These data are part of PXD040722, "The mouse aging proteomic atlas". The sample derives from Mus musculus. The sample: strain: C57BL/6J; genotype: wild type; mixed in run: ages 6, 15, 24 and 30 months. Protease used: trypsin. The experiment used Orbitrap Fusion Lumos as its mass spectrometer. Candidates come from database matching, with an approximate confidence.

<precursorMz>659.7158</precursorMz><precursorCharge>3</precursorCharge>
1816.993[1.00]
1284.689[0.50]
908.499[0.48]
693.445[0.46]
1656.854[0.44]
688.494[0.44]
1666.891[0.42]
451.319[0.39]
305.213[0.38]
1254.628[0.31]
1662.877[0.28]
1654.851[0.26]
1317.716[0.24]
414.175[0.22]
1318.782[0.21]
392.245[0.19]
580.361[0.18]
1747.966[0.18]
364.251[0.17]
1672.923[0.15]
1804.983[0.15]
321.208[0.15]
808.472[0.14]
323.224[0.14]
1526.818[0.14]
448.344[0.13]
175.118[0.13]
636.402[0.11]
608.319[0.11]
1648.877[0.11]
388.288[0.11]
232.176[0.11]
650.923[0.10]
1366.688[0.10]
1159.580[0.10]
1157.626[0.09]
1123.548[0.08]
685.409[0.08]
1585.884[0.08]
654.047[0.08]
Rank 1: [+304.2071]-SSEK[+304.2071]EDLEK[+304.2071] [0.99]
Explained intensity: 31%
Bond coverage: 6 of 8
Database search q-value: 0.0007
Protein: Guanylate cyclase soluble subunit alpha-1 (Gucy1a1, Q9ERL9)
Residues: 108-116
Observed mass: 1976.126 Da
Order not shown by the fragments: S2-E3, K4-E5
Marked peaks: 1284.689 b6, 693.445 y3, 451.319 y1, 305.213 cleaved tag, 392.245 b1, 580.361 y2, 364.251 a1, 808.472 y4, 1526.818 b8, 608.319 b3, 685.409 y6++, 1585.884 y8